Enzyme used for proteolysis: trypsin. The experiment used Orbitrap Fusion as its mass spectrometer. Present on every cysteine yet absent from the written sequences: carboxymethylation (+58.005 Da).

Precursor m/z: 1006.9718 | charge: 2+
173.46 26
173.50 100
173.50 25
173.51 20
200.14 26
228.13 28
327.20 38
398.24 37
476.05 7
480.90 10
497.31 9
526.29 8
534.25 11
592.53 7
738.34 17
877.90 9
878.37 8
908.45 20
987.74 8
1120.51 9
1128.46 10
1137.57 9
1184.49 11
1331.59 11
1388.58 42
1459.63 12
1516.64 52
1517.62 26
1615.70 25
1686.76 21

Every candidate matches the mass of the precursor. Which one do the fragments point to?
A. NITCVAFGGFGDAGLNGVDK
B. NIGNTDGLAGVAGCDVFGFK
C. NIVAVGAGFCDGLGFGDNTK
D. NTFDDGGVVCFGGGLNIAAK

Answer: C
Matched b and y ion counts: 1 for A, 1 for B, 13 for C and 0 for D.

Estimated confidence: secure, 99%
Explained peaks: 534.25 y5, 738.34 y7, 908.45 y9, 1184.49 y11, 1388.58 y13, 1459.63 y14, 1516.64 y15, 1615.70 y16, 1686.76 y17, 228.13 b2, 327.20 b3, 398.24 b4, 497.31 b5, 200.14 a2